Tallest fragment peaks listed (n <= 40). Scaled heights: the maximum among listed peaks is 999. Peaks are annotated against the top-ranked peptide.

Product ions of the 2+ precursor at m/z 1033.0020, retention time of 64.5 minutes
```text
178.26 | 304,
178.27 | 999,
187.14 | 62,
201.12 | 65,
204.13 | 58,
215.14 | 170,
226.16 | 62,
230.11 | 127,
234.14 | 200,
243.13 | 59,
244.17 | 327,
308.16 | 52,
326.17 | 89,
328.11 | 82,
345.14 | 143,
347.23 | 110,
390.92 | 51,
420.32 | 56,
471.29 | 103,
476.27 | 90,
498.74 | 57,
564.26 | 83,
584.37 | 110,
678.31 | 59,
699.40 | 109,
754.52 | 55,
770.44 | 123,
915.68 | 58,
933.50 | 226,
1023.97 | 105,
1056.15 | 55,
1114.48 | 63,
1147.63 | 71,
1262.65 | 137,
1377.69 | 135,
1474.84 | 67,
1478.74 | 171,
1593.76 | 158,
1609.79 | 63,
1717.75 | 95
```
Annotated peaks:
244.17	y2
471.29	y4
584.37	y5
699.40	y6
770.44	y7
933.50	y8
1147.63	y10
1262.65	y11
1377.69	y12
1478.74	y13
1593.76	y14
243.13	b2
226.16	y2-H2O
326.17	b3-H2O
1114.48	b10-H2O
215.14	a2
345.14	int(TQD)
Candidate peptides:
* EITQDTN[+0.9840]DITYADLNLPK: very high, 99%
Modified residues: deamidation on N7
Formula: C89H141N21O35
Precursor mass error: -0.2 ppm
Share of listed intensity explained: 43%
Cleavages seen: 12 of 17
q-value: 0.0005

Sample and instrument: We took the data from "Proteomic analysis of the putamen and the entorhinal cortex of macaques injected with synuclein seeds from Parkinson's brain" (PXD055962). The sample: organism: Papio (baboon). For digestion, trypsin was used. Note that the data were acquired on Orbitrap Fusion Lumos with HCD fragmentation.